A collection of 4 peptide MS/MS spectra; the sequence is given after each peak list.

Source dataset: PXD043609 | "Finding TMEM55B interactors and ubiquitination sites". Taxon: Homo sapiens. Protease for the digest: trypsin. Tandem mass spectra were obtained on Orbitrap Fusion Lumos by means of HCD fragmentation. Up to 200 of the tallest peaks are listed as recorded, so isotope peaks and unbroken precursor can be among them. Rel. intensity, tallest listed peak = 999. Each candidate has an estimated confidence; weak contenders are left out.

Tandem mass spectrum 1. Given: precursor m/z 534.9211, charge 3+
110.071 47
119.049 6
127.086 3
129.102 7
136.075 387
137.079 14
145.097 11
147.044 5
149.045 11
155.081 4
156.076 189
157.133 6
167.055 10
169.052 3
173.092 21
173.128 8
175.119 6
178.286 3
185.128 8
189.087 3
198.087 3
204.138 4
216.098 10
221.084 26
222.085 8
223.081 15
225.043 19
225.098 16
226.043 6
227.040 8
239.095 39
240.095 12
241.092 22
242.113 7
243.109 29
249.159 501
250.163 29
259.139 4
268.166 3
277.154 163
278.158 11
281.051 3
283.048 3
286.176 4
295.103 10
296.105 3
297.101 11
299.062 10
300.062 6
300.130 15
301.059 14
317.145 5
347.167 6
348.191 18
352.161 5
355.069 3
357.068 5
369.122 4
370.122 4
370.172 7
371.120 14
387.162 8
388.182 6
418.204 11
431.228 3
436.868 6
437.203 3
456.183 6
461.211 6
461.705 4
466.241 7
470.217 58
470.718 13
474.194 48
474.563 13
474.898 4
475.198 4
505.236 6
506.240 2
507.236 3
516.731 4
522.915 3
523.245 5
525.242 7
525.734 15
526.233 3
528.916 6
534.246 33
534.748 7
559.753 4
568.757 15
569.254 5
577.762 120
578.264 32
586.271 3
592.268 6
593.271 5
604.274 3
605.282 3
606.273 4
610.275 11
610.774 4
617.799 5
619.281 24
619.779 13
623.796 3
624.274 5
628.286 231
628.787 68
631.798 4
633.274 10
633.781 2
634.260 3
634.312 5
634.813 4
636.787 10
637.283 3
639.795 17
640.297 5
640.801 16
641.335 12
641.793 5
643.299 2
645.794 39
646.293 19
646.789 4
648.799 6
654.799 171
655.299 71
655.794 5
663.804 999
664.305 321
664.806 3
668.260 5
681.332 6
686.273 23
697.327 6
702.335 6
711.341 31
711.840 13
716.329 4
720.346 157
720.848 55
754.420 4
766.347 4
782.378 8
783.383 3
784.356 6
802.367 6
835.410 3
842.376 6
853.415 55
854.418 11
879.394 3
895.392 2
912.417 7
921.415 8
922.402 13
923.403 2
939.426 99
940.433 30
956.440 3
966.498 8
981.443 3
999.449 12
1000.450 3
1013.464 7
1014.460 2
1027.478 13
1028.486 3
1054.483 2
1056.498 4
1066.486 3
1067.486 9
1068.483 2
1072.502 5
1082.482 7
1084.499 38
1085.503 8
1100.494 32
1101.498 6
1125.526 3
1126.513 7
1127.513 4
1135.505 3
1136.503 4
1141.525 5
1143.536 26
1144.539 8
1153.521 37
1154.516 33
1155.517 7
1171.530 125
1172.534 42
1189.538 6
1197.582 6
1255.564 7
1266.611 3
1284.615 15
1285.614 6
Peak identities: y1 at 156.076 | y2 at 243.109 | y3 at 300.130 | y4 at 387.162 | y5 at 474.194 | y7 at 686.273 | y8 at 842.376 | y9 at 939.426 | y9++ at 470.217 | y10 at 1067.486 | y11++ at 577.762 | y12 at 1255.564 | y12++ at 628.286 | y13++ at 663.804 | y14++ at 720.346 | b2 at 277.154 | b3 at 348.191 | y2-H2O at 225.098 | y5-H2O at 456.183 | y7-H2O at 668.260 | y9-H2O at 921.415 | y9-NH3 at 922.402 | y9-H2O++ at 461.211 | y9-NH3++ at 461.705 | y10-H2O++ at 525.242 | y10-NH3++ at 525.734 | y11-H2O at 1136.503 | y11-H2O++ at 568.757 | y12-H2O++ at 619.281 | y13-H2O++ at 654.799 | y14-H2O++ at 711.341 | b4-H2O at 431.228 | a2 at 249.159 | precursor-H2O+++ at 528.916 | int. AT-CO at 145.097 | int. AT-H2O at 155.081 | int. LA-CO at 157.133 | int. AT at 173.092 | int. LA at 185.128 | int. TS at 189.087 | int. SQ-H2O at 198.087 | int. SQ at 216.098 | int. LAT-H2O at 268.166 | int. LAT at 286.176 | int. TSQ at 317.145 | int. ATSQ at 388.182 | int. PRPD at 466.241 | H immonium at 110.071 | Y immonium at 136.075 | Y immonium M+1 at 137.079 | a2 M+1 at 250.163 | b2 M+1 at 278.158 | y9++ M+1 at 470.718 | y5 M+1 at 475.198 | y10-NH3++ M+1 at 526.233 | y11-H2O++ M+1 at 569.254 | y11++ M+1 at 578.264 | y12-H2O++ M+1 at 619.779 | y12++ M+1 at 628.787 | y13-H2O++ M+1 at 655.299 | y13++ M+1 at 664.305 | y13++ M+2 at 664.806 | y14-H2O++ M+1 at 711.840 | y14++ M+1 at 720.848 | y9-NH3 M+1 at 923.403 | y9 M+1 at 940.433 | y10 M+1 at 1068.483
Peptide matches: {"YLATSQPRPDSSGSH": "99%"}
Precursor error: -1.2 ppm

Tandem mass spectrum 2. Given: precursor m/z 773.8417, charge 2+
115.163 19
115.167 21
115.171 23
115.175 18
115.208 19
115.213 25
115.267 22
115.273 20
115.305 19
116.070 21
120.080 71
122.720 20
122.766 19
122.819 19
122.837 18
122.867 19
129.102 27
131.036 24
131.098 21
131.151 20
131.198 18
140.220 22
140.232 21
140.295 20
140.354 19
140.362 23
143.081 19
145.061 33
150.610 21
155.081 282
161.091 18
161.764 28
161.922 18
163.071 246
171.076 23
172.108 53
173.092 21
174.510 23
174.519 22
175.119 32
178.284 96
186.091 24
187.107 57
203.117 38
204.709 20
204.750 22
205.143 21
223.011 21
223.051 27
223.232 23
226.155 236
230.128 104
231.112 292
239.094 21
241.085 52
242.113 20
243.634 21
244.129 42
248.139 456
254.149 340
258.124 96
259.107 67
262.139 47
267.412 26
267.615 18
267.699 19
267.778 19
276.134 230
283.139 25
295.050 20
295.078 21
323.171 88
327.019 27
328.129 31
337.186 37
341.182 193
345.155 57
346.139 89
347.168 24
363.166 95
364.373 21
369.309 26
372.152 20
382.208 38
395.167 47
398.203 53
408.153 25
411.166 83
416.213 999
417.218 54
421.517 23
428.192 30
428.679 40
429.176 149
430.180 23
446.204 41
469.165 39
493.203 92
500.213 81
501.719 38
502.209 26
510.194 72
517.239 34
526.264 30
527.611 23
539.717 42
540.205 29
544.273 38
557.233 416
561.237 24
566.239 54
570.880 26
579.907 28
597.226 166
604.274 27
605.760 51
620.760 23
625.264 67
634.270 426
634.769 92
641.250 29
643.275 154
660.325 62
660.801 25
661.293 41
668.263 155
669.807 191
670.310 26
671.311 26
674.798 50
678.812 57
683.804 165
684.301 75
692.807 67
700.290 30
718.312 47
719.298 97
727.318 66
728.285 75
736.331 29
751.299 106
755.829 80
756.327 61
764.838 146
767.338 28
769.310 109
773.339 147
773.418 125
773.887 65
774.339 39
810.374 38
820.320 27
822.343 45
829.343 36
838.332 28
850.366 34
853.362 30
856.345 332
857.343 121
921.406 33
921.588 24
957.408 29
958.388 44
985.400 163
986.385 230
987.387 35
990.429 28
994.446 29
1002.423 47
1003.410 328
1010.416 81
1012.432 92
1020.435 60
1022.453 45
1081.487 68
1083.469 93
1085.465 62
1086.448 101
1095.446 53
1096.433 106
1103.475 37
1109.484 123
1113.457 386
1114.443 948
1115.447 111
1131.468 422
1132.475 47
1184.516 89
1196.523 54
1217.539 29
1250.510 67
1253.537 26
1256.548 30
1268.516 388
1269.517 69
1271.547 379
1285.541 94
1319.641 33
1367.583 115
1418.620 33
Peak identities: y2 at 163.071 | y3 at 262.139 | y5 at 416.213 | y6 at 544.273 | y8 at 810.374 | y10 at 1012.432 | y11 at 1083.469 | y12 at 1184.516 | y13 at 1271.547 | y14 at 1418.620 | b2 at 276.134 | b3 at 363.166 | b9 at 1003.410 | b9++ at 502.209 | b10 at 1131.468 | b10++ at 566.239 | b12 at 1285.541 | b12++ at 643.275 | b13++ at 692.807 | b14++ at 736.331 | y2-H2O at 145.061 | y3-H2O at 244.129 | y5-H2O at 398.203 | y6-H2O at 526.264 | y13-H2O at 1253.537 | b2-H2O at 258.124 | b2-NH3 at 259.107 | b3-H2O at 345.155 | b3-NH3 at 346.139 | b4-H2O at 446.204 | b5-H2O at 517.239 | b6-H2O at 604.274 | b7-H2O at 719.298 | b8-H2O++ at 428.679 | b8-NH3++ at 429.176 | b9-H2O at 985.400 | b9-NH3 at 986.385 | b9-H2O++ at 493.203 | b10-H2O at 1113.457 | b10-NH3 at 1114.443 | b10-H2O++ at 557.233 | b11-H2O++ at 605.760 | b12-NH3 at 1268.516 | b12-H2O++ at 634.270 | b13-NH3 at 1367.583 | b13-H2O++ at 683.804 | b14-H2O++ at 727.318 | a2 at 248.139 | a10 at 1103.475 | precursor-H2O++ at 764.838 | int. PG at 155.081 | int. TA at 173.092 | int. VS at 187.107 | int. PGV at 254.149 | int. QPG at 283.139 | int. PGVS at 341.182 | int. QPGV at 382.208 | int. HEQ at 395.167 | int. SDHE at 469.165 | int. DHEQ at 510.194 | F immonium at 120.080 | y5 M+1 at 417.218 | b12-H2O++ M+1 at 634.769 | b13-H2O++ M+1 at 684.301 | b9-NH3 M+1 at 987.387 | b10-NH3 M+1 at 1115.447 | b10 M+1 at 1132.475 | b12-NH3 M+1 at 1269.517
Peptide matches: {"QFSTASDHEQPGVSG": "99%"}
Precursor error: -0.5 ppm

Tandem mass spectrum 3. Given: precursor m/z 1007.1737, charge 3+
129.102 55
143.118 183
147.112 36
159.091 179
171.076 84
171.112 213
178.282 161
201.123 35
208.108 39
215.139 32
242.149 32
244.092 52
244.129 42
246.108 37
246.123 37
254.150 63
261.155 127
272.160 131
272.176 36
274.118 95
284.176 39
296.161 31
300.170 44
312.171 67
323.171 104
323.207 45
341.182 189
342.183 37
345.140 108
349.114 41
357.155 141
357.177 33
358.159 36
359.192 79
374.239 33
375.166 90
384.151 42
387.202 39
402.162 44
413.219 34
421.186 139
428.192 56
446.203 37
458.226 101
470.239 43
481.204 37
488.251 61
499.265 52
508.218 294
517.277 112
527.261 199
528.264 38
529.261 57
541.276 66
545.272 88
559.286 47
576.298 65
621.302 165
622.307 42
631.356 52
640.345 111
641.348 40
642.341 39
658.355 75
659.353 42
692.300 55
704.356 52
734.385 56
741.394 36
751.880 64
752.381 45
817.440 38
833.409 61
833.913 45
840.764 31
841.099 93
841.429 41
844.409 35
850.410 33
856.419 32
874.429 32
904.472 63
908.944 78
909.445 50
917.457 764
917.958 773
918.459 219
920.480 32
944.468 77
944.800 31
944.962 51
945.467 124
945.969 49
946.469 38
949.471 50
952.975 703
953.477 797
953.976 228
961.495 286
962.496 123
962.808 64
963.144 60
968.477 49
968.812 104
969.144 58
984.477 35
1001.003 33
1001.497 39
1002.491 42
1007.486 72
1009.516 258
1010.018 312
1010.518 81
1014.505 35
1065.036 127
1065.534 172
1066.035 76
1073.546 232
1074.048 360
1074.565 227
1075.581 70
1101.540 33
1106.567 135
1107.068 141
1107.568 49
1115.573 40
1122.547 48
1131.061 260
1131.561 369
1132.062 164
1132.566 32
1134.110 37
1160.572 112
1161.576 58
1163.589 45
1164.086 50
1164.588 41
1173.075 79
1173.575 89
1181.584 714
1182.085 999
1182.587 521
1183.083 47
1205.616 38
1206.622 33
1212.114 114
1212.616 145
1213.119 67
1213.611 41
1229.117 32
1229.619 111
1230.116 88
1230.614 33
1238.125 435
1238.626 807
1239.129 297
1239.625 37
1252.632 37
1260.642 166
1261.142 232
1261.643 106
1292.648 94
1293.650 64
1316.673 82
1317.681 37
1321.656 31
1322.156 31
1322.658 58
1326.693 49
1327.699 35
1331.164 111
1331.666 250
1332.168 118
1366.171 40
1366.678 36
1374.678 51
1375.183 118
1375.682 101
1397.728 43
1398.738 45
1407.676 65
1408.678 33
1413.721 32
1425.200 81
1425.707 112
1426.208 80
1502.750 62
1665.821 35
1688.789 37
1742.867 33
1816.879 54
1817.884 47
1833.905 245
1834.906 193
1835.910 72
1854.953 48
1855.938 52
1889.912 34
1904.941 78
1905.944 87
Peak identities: y1 at 147.112 | y2 at 261.155 | y3 at 421.186 | y4 at 508.218 | y5 at 621.302 | y6 at 734.385 | y8 at 949.471 | y10 at 1160.572 | y11 at 1316.673 | y12 at 1502.750 | y12++ at 751.880 | y13 at 1665.821 | y13++ at 833.409 | y15 at 1833.905 | y15++ at 917.457 | y16 at 1904.941 | y16++ at 952.975 | y17++ at 1009.516 | y18++ at 1073.546 | y19++ at 1131.061 | y20++ at 1181.584 | y21++ at 1238.125 | y22++ at 1331.164 | y23++ at 1374.678 | y24++ at 1425.200 | b2 at 171.112 | b3 at 272.160 | b4 at 359.192 | b5 at 545.272 | b6 at 658.355 | b8 at 874.429 | b9 at 1002.491 | b10 at 1115.573 | y1-H2O at 129.102 | y2-NH3 at 244.129 | y15-NH3 at 1816.879 | y15-NH3++ at 908.944 | y16-NH3++ at 944.468 | y17-NH3++ at 1001.003 | y18-NH3++ at 1065.036 | y19-NH3++ at 1122.547 | y20-NH3++ at 1173.075 | y21-H2O++ at 1229.117 | y21-NH3++ at 1229.619 | y22-NH3++ at 1322.658 | y23-NH3++ at 1366.171 | b3-H2O at 254.150 | b4-H2O at 341.182 | b5-H2O at 527.261 | b6-H2O at 640.345 | b7-H2O at 741.394 | b8-H2O at 856.419 | b9-H2O at 984.477 | a2 at 143.118 | a5 at 517.277 | int. VT at 201.123 | int. LT at 215.139 | int. QI at 242.149 | int. DQ at 244.092 | int. SW-CO at 246.123 | int. WL-CO at 272.176 | int. SW at 274.118 | int. WL at 300.170 | int. TDQ at 345.140 | int. TSW-H2O at 357.155 | int. DQI at 357.177 | int. TSW at 375.166 | int. SWL at 387.202 | int. LTDQ at 458.226 | int. TSWL at 488.251 | W immonium at 159.091 | b4-H2O M+1 at 342.183 | int. TSW-H2O M+1 at 358.159 | b5-H2O M+1 at 528.264 | y5 M+1 at 622.307 | b6-H2O M+1 at 641.348 | b6 M+1 at 659.353 | y12++ M+1 at 752.381 | y13++ M+1 at 833.913 | y15-NH3++ M+1 at 909.445 | y15++ M+1 at 917.958 | y15++ M+2 at 918.459 | y16-NH3++ M+1 at 944.962 | y16++ M+1 at 953.477 | y16++ M+2 at 953.976 | y17-NH3++ M+1 at 1001.497 | y17++ M+1 at 1010.018 | y17++ M+2 at 1010.518 | y18-NH3++ M+1 at 1065.534 | y18-NH3++ M+2 at 1066.035 | y18++ M+1 at 1074.048 | y19++ M+1 at 1131.561 | y19++ M+2 at 1132.062 | y19++ M+3 at 1132.566 | y10 M+1 at 1161.576 | y20-NH3++ M+1 at 1173.575 | y20++ M+1 at 1182.085 | y20++ M+2 at 1182.587 | y20++ M+3 at 1183.083 | y21-NH3++ M+1 at 1230.116 | y21-NH3++ M+2 at 1230.614 | y21++ M+1 at 1238.626 | y21++ M+2 at 1239.129 | y21++ M+3 at 1239.625 | y11 M+1 at 1317.681 | y22++ M+1 at 1331.666 | y22++ M+2 at 1332.168 | y23-NH3++ M+1 at 1366.678 | y23++ M+1 at 1375.183 | y23++ M+2 at 1375.682 | y24++ M+1 at 1425.707 | y24++ M+2 at 1426.208 | y15-NH3 M+1 at 1817.884 | y15 M+1 at 1834.906 | y15 M+2 at 1835.910 | y16 M+1 at 1905.944
Peptide matches: {"AVTSWLTDQIAPAYWRPNSQILSC[Carbamidomethyl]NK": "99%"}
Precursor error: -1.0 ppm

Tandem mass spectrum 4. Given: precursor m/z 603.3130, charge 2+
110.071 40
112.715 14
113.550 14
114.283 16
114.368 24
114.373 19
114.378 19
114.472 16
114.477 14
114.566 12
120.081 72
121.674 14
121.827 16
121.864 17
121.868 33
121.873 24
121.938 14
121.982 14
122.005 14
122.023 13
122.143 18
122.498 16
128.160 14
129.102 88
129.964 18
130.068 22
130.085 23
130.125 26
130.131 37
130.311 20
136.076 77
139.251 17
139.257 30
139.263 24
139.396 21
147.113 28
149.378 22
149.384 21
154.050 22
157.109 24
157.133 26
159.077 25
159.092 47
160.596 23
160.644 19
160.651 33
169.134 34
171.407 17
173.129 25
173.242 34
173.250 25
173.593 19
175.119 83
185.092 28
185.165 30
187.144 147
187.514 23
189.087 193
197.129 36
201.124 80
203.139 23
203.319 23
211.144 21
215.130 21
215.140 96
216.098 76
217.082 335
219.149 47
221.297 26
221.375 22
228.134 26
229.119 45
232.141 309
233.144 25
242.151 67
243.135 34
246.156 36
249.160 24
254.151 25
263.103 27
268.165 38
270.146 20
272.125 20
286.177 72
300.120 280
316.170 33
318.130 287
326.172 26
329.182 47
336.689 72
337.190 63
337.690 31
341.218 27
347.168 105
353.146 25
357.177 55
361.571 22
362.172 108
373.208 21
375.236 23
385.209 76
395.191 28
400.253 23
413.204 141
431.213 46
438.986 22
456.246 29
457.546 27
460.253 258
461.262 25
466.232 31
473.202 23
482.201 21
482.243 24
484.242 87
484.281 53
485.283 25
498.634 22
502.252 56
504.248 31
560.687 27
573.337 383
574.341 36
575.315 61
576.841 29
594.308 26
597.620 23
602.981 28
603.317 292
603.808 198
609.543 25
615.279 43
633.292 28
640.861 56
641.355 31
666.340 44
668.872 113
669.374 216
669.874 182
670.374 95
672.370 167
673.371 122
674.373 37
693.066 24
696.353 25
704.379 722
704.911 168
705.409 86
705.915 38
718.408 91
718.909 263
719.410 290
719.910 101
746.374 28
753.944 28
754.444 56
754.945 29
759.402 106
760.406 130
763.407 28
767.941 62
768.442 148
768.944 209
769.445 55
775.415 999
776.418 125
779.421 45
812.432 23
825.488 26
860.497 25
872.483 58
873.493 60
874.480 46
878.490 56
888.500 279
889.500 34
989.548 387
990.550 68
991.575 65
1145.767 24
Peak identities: y1 at 175.119 | y4 at 504.248 | y5 at 633.292 | y6 at 746.374 | b4 at 460.253 | b5 at 573.337 | y1-H2O at 157.109 | y5-H2O at 615.279 | precursor-H2O++ at 594.308 | precursor++ at 603.317 | b5 M+1 at 574.341
Peptide matches: {"KAIM[Oxidation]IEVDDR": "85%", "none of these": "15%"}
Precursor error: -0.6 ppm